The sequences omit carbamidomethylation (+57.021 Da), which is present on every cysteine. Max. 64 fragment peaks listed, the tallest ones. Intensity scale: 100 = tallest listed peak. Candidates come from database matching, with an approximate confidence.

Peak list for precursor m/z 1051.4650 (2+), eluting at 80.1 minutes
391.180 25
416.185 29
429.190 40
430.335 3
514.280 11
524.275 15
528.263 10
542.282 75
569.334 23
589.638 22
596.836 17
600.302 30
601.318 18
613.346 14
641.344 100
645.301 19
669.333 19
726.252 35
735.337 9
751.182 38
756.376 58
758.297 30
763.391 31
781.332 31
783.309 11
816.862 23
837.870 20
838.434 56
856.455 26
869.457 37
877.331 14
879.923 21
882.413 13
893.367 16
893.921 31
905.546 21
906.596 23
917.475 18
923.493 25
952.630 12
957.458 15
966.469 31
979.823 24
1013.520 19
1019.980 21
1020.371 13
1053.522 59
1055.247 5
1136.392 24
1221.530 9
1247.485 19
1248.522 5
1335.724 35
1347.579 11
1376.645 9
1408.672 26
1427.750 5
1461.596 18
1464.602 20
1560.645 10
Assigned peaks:
ion	m/z
y3 +EDK	391.18
y6 +YGM[+15.9949]	758.30
y8 +M[+15.9949]D	1020.37
y10 +IN	1247.49
y12 +DV	1461.60
y13 +V	1560.65
y15++ +LI	893.92
b4	429.19
b5 +I	542.28
b6 +V	641.34
b7 +D	756.38
b5-H2O	524.28
a5	514.28
Top hit: AEDLIVDVINM[+15.9949]DYGM[+15.9949]EDK
Probability correct: 0.99
Not ruled out: none close
Mods: oxidation on M11 and oxidation on M15
Monoisotopic mass: 2100.9231 Da
Intensity explained: 31%
Cleavages seen: 9 of 17
Source protein: Deoxynucleoside triphosphate triphosphohydrolase SAMHD1 (SAMHD1, Q0VCA5)
Measured neutral mass: 2100.915 Da
Residues whose order the peaks leave open: A1-D3, I9-N10, M11-D12, Y13-M15, E16-K18

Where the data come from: The sample was obtained from Bos taurus. Sample details: strain: Holstein (donor dams); material: pooled embryos; setting: developed in vivo; time: blastocyst. The protein sample was treated with trypsin for digestion. MS used: timsTOF Pro.